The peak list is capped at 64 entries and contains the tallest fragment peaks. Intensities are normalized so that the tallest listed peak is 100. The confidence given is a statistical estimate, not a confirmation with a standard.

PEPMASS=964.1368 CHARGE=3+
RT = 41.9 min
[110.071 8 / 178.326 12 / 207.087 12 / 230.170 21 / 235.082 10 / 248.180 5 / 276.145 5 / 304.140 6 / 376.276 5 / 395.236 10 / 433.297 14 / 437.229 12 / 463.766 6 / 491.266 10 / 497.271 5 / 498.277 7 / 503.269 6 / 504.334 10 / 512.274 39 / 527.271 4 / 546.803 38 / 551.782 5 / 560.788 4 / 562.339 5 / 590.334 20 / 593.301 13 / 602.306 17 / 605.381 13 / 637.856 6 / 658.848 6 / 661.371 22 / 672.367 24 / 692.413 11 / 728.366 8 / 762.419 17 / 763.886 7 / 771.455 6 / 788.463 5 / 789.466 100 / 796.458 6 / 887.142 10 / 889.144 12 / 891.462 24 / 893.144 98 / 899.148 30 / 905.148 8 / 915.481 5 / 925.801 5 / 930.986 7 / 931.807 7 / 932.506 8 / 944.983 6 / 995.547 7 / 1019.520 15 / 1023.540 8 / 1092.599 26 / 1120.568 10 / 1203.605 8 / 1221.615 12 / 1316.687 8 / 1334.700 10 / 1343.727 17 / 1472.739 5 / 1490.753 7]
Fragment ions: 376.276 is y1 +K[TMT6plex], 433.297 is y2 +G, 504.334 is y3 +A, 605.381 is y4 +T, 692.413 is y5 +S, 789.466 is y6 +P, 395.236 is y6++, 463.766 is y7++ +H, 491.266 is b3 +[TMT6plex]-SSS, 590.334 is b4 +V, 661.371 is b5 +A, 762.419 is b6 +T, 771.455 is y6-H2O, 995.547 is y8-H3PO4, 498.277 is y8-H3PO4++, 1092.599 is y9-H3PO4, 546.803 is y9-H3PO4++, 1203.605 is b10-NH3, 1316.687 is b11-NH3, 562.339 is a4, 110.071 is H immonium, 230.170 is tag ion
Candidate sequences: {"[TMT6plex]-SSSVATQQTTLSS[Phospho]IPS[Phospho]HPSTAGK[TMT6plex]": "40%", "[TMT6plex]-SSSVATQQTTLS[Phospho]SIPS[Phospho]HPSTAGK[TMT6plex]": "40%", "[TMT6plex]-SSSVATQQTT[Phospho]LSSIPS[Phospho]HPSTAGK[TMT6plex]": "10%", "[TMT6plex]-SSSVATQQT[Phospho]TLSSIPS[Phospho]HPSTAGK[TMT6plex]": "10%"}

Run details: The biological source of the sample is Mus musculus. Conditions of this sample: strain: C57BL/6J; material: quadriceps muscle; extract: TiO2 phosphopeptide enrichment (acetyl-lysine flow-through); sex: male; mixed groups: young, aged, aged + Corylin, pooled reference. The sample was digested using trypsin. MS/MS acquired on Orbitrap Fusion Lumos.